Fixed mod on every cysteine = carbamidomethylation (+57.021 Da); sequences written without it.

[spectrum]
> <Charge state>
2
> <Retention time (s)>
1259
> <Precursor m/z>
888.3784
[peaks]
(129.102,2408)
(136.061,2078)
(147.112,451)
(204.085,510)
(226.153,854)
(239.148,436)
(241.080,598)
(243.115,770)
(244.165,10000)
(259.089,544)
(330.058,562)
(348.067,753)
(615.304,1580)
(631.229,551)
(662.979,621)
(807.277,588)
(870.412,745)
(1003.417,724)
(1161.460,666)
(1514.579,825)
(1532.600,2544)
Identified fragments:
m/z 147.112: y1 +K
m/z 244.165: y2 +P
m/z 615.304: y7
m/z 1003.417: y11
m/z 259.089: b2 +EE
m/z 1161.460: b10
m/z 1532.600: b15
m/z 129.102: y1-H2O
m/z 226.153: y2-H2O
m/z 241.080: b2-H2O
m/z 1514.579: b15-H2O
ID: EEEEQKESGDGAAGDPK 0.90
Modifications: none; Formula: C70H110N20O34; Theoretical neutral mass: 1774.7493 Da; Precursor mass error: -4.0 ppm; Bonds covered: 5 of 16; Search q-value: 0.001; Organism: Macaca mulatta; Order taken from the database: E3-K6, E7-D10, G11-D15

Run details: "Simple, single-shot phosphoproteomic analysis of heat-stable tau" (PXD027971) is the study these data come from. Species in the dataset: Macaca mulatta and Rattus norvegicus. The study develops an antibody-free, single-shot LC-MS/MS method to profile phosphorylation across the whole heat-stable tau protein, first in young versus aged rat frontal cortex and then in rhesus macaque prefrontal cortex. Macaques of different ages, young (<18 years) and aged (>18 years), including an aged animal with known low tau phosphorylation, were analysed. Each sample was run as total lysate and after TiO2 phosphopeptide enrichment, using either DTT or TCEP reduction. Sample details: material: dorsolateral prefrontal cortex; time: 7 years of age; age group: young; extract: heat-stable fraction, TiO2 phosphopeptide enrichment. Enzyme: trypsin. For these measurements the instrument was Q Exactive.